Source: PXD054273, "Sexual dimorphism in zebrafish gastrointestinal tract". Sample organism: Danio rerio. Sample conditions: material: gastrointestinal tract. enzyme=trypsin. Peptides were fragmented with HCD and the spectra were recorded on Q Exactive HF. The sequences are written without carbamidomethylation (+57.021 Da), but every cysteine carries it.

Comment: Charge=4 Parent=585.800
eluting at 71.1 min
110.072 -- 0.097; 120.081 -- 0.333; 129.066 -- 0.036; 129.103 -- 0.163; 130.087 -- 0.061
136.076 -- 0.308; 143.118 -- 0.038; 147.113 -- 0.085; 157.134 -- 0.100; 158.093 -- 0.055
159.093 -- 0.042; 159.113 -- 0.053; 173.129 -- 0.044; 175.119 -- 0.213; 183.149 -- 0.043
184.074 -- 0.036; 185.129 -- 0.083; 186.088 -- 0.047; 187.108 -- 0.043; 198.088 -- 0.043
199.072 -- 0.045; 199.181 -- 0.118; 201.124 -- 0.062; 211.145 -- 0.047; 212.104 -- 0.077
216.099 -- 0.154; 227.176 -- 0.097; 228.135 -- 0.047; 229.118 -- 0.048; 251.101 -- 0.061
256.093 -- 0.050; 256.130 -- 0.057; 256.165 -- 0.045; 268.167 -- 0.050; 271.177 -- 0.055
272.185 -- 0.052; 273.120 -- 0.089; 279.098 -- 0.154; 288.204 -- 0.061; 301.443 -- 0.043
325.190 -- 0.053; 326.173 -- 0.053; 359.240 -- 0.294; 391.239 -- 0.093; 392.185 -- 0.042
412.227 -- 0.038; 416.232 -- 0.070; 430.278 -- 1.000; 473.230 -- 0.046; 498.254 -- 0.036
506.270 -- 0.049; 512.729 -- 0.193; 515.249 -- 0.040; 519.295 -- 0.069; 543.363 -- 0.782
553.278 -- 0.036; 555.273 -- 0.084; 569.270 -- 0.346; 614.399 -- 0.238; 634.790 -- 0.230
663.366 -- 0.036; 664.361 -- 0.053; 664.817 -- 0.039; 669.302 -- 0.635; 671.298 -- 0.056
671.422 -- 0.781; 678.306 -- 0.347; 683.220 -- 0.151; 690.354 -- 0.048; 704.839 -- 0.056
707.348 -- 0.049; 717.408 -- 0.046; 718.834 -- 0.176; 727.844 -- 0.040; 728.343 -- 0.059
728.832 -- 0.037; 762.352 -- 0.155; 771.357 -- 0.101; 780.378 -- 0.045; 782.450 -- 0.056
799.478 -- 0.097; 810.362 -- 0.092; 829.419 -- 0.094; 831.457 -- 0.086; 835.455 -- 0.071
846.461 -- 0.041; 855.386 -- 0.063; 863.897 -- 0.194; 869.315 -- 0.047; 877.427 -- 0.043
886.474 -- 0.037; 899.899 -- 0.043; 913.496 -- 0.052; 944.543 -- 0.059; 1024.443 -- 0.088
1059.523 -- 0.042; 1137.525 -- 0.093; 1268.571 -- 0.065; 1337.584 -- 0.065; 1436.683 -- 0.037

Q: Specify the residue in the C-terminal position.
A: It is arginine (R).

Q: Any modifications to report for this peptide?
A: No.

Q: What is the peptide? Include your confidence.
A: YDLAAHHSELMSVSQGAIAALR (0.99)

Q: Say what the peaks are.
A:
110.072,Imm-H
129.066,internal GA
136.076,Imm-Y
157.134,internal LA-CO
158.093,y1-NH3+
159.113,internal SV-CO
175.119,y1+
185.129,internal LA
186.088,internal QG
187.108,internal SV
198.088,internal SQ-H2O
201.124,internal DL-CO
216.099,internal SQ
229.118,internal DL
251.101,a2+
256.165,internal LAA
271.177,y2-NH3+
272.185,y5++
273.120,internal SQG
279.098,b2+
288.204,y2+
359.240,y3+
392.185,b3+
430.278,y4+
512.729,b9++
543.363,y5+
569.270,b10++
614.399,y6+
634.790,b11++
669.302,b12-H2O++
671.422,y7+
678.306,b12++
718.834,b13-H2O++
727.844,b13++
728.343,b13++ M+1
762.352,b14-H2O++
771.357,b14++
782.450,y8-NH3+
799.478,y8+
855.386,b16-NH3++
863.897,b16++
1024.443,b9+
1137.525,b10+
1268.571,b11+
1337.584,b12-H2O+

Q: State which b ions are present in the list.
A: b2, b3, b9, b10, b11, b12, b13, b14 and b16.

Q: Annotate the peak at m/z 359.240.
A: What appears at m/z 359.240 is y3+, namely the last 3 residues (ALR), charge 1+.

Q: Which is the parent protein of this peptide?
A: Carboxypeptidase B (cpb1, F1QJN9), residues 317 to 338.